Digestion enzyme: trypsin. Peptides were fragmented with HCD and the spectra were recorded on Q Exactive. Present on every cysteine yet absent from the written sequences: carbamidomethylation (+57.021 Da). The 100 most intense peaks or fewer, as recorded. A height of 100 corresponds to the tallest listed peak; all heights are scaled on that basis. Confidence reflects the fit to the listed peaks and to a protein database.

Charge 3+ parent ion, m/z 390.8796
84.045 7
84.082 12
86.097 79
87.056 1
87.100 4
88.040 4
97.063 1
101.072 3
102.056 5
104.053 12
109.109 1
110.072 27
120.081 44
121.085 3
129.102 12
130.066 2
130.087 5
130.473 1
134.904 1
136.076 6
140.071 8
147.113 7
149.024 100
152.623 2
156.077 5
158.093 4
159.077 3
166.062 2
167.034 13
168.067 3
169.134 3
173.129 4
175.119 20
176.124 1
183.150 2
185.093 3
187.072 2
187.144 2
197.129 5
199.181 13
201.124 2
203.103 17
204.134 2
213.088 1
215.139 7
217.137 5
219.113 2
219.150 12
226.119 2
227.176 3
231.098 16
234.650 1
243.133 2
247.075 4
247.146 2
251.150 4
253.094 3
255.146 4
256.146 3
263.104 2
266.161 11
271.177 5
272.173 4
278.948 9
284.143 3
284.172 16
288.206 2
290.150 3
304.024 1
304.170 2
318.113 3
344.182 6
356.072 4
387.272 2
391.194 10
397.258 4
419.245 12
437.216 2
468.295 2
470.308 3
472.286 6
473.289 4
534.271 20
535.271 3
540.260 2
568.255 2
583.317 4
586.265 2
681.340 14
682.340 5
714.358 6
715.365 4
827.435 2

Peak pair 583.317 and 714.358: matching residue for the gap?
The gap comes to 131.041. The residue that fits is methionine (M), residue mass 131.040.

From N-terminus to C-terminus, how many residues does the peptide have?
The peptide has 10 residues.

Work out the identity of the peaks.
84.045 -> Imm-E-H2O, 84.082 -> Imm-K-NH3, 86.097 -> Imm-L/I, 87.100 -> Imm-L/I isotope, 88.040 -> Imm-D, 102.056 -> Imm-E, 104.053 -> Imm-M, 110.072 -> Imm-H, 129.102 -> y_1-H2O, 130.087 -> y_1-NH3, 147.113 -> y_1, 203.103 -> a_2, 213.088 -> b_2-H2O, 231.098 -> b_2, 234.650 -> y_4^2+, 266.161 -> y_2-H2O, 284.172 -> y_2, 318.113 -> int(MDA), 344.182 -> b_3, 397.258 -> y_3, 437.216 -> int(DAIH), 468.295 -> y_4, 583.317 -> y_5, 714.358 -> y_6, 715.365 -> y_6 isotope, 827.435 -> y_7

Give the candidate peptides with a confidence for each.
1. TELIMDAIHK, 99%

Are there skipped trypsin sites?
None were missed.

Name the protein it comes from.
Proline-serine-threonine phosphatase-interacting protein 2 (PSTPIP2, Q9H939), residues 119 to 128.